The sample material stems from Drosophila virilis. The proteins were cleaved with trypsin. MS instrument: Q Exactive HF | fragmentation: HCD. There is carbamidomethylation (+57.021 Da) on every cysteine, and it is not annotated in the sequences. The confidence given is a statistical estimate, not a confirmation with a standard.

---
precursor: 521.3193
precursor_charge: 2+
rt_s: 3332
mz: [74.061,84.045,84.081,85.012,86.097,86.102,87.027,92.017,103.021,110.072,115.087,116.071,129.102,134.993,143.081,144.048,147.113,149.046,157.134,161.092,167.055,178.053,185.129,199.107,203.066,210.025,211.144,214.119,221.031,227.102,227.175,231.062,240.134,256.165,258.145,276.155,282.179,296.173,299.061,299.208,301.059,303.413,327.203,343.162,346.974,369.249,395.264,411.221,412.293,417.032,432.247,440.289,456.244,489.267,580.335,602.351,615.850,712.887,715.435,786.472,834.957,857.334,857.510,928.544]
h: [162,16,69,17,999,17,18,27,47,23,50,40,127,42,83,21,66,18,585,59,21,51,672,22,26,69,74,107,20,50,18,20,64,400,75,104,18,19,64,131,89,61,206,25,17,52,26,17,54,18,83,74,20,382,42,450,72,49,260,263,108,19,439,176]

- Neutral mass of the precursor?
  1040.624 Da = 2 × (m/z − 1.00728).

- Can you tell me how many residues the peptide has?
  It has 11 residues.

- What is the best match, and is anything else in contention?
    LAAAILGGVEK (prob. 0.99)

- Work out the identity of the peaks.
  y1 = 147.113; y2 = 276.155; y4 = 432.247; y5 = 489.267; y6 = 602.351; y7 = 715.435; y8 = 786.472; y9 = 857.510; y10 = 928.544; b2 = 185.129; b3 = 256.165; b4 = 327.203; b5 = 440.289; y1-H2O = 129.102; y2-H2O = 258.145; a2 = 157.134; a4 = 299.208; a5 = 412.293; int(AA-CO) = 115.087; int(AA) = 143.081; int(AAA) = 214.119; int(IL) = 227.175; int(GGVE) = 343.162; int(AAIL) = 369.249; imm(E-H2O) = 84.045; imm(K-NH3) = 84.081; imm(L/I) = 86.097

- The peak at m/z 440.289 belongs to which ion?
  That peak, m/z 440.289, is b5: the first 5 residues (LAAAI), charge 1+.

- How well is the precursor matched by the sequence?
  Against the calculated m/z of 521.3188, the error is +1.0 ppm.

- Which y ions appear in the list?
  y1, y2, y4, y5, y6, y7, y8, y9 and y10.